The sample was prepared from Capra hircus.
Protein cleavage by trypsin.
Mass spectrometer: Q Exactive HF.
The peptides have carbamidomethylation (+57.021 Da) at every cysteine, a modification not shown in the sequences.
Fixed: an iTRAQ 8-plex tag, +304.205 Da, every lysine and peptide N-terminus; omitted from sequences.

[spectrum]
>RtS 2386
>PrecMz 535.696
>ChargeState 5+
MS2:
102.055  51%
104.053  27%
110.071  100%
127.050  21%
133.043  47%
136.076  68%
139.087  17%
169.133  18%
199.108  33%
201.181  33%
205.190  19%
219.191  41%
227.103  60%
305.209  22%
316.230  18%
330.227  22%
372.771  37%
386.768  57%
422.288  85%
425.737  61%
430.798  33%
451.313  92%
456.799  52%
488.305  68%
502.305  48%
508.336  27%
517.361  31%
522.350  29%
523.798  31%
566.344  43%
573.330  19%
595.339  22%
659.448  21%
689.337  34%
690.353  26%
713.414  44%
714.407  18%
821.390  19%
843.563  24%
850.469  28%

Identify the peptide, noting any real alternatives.
RVVIACEGNPEVPVHFDK [confident]

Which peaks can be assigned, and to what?
110.07 [imm(H)], 451.31 [y1], 422.29 [b5^2], 425.74 [y4^2], 227.10 [internal PE], 386.77 [b4^2], 102.06 [imm(E)], 502.31 [b6^2], 133.04 [imm(C(cam))], 713.41 [y3], 566.34 [y2], 199.11 [internal PE-CO], 523.80 [y6^2], 850.47 [y4], 843.56 [b5], 305.21 [cleaved tag], 330.23 [b3^2], 595.34 [b8^2], 659.45 [b3], 573.33 [y7^2]

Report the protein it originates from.
Ribonuclease 4 (RNASE4, A0A452E4F5), residues 146 to 163.